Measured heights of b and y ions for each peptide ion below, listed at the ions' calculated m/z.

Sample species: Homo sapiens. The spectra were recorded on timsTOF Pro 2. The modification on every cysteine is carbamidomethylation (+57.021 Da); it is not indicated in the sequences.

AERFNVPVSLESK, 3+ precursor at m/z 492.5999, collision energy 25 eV
234.145:298 y2
357.188:712 b3
363.187:244 y3
407.714:999 b7^2+
476.271:606 y4
563.304:500 y5
618.299:893 b5
662.372:457 y6
717.368:404 b6
759.425:531 y7

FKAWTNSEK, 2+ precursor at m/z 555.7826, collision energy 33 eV
276.171:252 b2
347.208:999 b3
363.187:626 y3
477.230:585 y4
578.278:353 y5
634.335:161 b5
764.357:222 y6
835.394:242 y7
835.410:111 b7
963.489:303 y8

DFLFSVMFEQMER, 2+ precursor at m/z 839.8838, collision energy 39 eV
376.187:227 b3
435.202:999 y3
523.255:237 b4
563.261:258 y4
692.303:391 y5
709.356:391 b6
839.372:103 y6
970.412:381 y7
1069.480:103 y8
1116.507:227 b9
1156.513:731 y9
1303.581:216 y10

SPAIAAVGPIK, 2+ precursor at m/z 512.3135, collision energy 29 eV
185.092:310 b2
256.129:242 b3
357.250:999 y3
369.213:126 b4
414.271:640 y4
440.250:378 b5
513.340:562 y5
584.377:320 y6
610.356:359 b7
655.414:669 y7
667.377:466 b8
768.498:669 y8
839.535:213 y9
936.588:281 y10

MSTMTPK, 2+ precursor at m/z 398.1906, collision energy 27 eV
244.166:999 y2
320.127:559 b3
345.213:186 y3
577.301:372 y5
664.333:220 y6

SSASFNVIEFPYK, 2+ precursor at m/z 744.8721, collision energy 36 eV
246.108:100 b3
310.176:238 y2
333.140:293 b4
407.229:944 y3
480.209:224 b5
554.297:999 y4
594.252:72 b6
683.340:655 y5
693.320:303 b7
796.424:648 y6
806.404:172 b8
895.492:224 y7
935.447:183 b9
1009.535:486 y8
1082.515:34 b10
1156.604:282 y9
1243.636:551 y10
1314.673:86 y11